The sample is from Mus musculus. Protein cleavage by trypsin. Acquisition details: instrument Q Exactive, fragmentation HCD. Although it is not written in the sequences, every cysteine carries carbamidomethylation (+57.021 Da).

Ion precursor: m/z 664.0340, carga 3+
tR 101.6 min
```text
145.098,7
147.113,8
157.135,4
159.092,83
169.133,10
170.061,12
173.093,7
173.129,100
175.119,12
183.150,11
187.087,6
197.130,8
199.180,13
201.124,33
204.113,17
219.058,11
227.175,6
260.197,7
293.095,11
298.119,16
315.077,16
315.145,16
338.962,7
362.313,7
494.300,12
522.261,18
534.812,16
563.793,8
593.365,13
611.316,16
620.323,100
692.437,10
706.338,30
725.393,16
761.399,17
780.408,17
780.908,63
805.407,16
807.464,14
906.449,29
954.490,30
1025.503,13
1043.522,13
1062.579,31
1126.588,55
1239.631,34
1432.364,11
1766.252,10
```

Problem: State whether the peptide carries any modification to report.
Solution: No reportable modification.

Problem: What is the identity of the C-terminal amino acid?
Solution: It is arginine (R).

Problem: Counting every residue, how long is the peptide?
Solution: It contains 17 residues.

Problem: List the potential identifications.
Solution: {"LLWQPIPVHTVSLSEDR": "99%"}

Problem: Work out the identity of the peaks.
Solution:
  175.119 y1
  706.338 y6
  805.407 y7
  906.449 y8
  1043.522 y9
  522.261 y9++
  1239.631 y11
  620.323 y11++
  725.393 y13++
  227.175 b2
  1025.503 y9-H2O
  611.316 y11-H2O++
  780.408 y14-H2O++
  780.908 y14-NH3++
  199.180 a2
  169.133 int PV-CO
  173.129 int TV-CO
  197.130 int PV
  201.124 int TV
  315.145 int WQ
  159.092 imm. W

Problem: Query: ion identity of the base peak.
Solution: That peak, m/z 620.323, is y11++: the last 11 residues (PVHTVSLSEDR), charge 2+.

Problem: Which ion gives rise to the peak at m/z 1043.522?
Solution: It is y9 at m/z 1043.522: the last 9 residues (HTVSLSEDR), charge 1+.

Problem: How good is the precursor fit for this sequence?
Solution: The error is +5.9 ppm, given a calculated m/z of 664.0301.